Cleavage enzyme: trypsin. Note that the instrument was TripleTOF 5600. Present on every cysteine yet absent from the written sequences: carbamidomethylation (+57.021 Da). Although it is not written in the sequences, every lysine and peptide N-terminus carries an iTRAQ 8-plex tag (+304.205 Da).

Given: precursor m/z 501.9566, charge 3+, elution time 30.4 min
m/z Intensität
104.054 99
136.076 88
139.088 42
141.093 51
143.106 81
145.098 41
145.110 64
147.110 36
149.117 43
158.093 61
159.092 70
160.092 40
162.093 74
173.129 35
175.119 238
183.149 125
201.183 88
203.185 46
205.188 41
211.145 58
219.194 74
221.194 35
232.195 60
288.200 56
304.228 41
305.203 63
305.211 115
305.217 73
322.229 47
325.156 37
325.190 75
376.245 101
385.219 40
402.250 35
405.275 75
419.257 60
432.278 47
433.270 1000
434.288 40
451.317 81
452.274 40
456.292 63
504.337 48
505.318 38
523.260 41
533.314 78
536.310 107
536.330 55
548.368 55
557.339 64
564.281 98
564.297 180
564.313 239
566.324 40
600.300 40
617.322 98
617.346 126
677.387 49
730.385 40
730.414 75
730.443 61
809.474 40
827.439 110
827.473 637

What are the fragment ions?
- y1 +R, 175.119
- y2 +I, 288.200
- y3 +N, 402.250
- y5 +NT, 617.346
- y6 +L, 730.414
- y7 +P, 827.473
- y9 2+ +ML, 536.310
- b1 +Q, 433.270
- b2 +M, 564.313
- b3 +L, 677.387
- y1-NH3, 158.093
- y3-NH3, 385.219
- y5-NH3, 600.300
- y7-H2O, 809.474
- a1, 405.275
- int LP-CO, 183.149
- int LP, 211.145
- int PLN, 325.190
- imm M, 104.054
- tag ion, 305.211

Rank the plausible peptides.
QMLPLNTNIR 99%

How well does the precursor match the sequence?
The mass error is -4.4 ppm, as the calculated m/z is 501.9588.

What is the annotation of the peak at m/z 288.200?
That peak, m/z 288.200, is y2: the last 2 residues (IR), charge 1+.